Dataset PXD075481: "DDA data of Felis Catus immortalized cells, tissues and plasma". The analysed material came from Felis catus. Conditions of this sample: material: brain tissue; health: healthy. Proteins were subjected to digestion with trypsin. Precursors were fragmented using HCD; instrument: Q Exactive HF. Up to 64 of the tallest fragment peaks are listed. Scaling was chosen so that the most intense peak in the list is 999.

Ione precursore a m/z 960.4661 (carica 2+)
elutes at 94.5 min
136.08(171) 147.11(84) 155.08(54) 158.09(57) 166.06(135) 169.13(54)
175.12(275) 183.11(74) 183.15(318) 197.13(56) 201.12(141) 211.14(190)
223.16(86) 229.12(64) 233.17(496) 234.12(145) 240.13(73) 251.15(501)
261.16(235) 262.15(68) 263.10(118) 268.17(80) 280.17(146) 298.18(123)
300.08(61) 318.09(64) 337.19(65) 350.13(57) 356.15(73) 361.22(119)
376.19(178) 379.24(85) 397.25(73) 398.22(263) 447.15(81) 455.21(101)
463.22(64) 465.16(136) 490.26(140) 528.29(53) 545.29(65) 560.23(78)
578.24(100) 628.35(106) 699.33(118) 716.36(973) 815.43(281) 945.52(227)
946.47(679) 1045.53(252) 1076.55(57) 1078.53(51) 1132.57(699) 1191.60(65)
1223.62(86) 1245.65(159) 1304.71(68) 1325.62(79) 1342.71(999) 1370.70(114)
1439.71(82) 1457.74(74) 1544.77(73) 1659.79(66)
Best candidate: LFDSDPISVMVPEEVSR
Assignment confidence: 99%
Other contenders: n/a
PTMs: none
Molecular formula: C84H134N20O29S
Error: -8.8 ppm
Bond coverage: 14 of 16
Measured neutral mass: 1918.918 Da
Identified fragments: y1 at 175.12 | y2 at 262.15 | y3 at 361.22 | y4 at 490.26 | y6 at 716.36 | y7 at 815.43 | y8 at 946.47 | y9 at 1045.53 | y10 at 1132.57 | y11 at 1245.65 | y12 at 1342.71 | y13 at 1457.74 | y14 at 1544.77 | y15 at 1659.79 | b2 at 261.16 | b3 at 376.19 | b4 at 463.22 | b5 at 578.24 | y1-NH3 at 158.09 | y6-NH3 at 699.33 | b5-H2O at 560.23 | a2 at 233.17 | int VP-CO at 169.13 | int IS-H2O at 183.11 | int PI-CO at 183.15 | int VP at 197.13 | int IS at 201.12 | int PI at 211.14 | int EV at 229.12 | int FD at 263.10 | int PIS-H2O at 280.17 | int PIS at 298.18 | int DSD-H2O at 300.08 | int DSD at 318.09 | int FDS at 350.13 | int PEE at 356.15 | int PISV at 397.25 | int VPEE at 455.21 | int FDSD at 465.16 | int PISVM at 528.29